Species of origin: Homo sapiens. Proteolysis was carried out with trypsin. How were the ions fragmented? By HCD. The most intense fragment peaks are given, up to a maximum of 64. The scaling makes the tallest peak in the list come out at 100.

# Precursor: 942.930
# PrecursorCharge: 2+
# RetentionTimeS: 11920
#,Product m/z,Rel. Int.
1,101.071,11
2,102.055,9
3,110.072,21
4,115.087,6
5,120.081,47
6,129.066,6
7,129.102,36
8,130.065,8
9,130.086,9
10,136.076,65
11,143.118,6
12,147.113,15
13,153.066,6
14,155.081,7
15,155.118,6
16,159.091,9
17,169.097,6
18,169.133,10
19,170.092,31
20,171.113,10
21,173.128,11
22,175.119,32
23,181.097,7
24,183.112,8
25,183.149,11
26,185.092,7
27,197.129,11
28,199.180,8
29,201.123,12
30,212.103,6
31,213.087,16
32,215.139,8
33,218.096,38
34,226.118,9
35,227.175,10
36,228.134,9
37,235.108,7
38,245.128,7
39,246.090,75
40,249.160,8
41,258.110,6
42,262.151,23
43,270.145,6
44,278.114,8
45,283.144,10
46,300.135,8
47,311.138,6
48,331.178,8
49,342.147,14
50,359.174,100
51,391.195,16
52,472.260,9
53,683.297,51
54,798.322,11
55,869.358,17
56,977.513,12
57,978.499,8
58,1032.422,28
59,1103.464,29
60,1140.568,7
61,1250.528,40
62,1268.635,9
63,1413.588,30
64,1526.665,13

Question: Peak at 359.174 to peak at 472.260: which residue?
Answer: The step is 113.086; leucine or isoleucine (L/I) has residue mass 113.084 and matches it.

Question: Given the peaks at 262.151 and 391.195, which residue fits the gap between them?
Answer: A difference of 129.044 is observed; it matches glutamate (E), residue mass 129.043.

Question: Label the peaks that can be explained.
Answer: 175.119 y1, 262.151 y2, 391.195 y3, 683.297 y5, 798.322 y6, 869.358 y7, 1032.422 y8, 1103.464 y9, 1250.528 y10, 1413.588 y11, 1526.665 y12, 246.090 b2, 359.174 b3, 472.260 b4, 245.128 y2-NH3, 342.147 b3-NH3, 218.096 a2, 331.178 a3, 199.180 LL-CO internal, 227.175 LL internal, 235.108 AY internal, 283.144 YF-CO internal, 311.138 YF internal, 102.055 Imm-E, 120.081 Imm-F, 136.076 Imm-Y

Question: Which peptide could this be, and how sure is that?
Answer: NMLLYFAYADYEESR, secure

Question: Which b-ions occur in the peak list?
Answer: b2, b3 and b4.

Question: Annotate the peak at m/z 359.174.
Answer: The ion at m/z 359.174 is b3, corresponding to the first 3 residues (NML), charge 1+.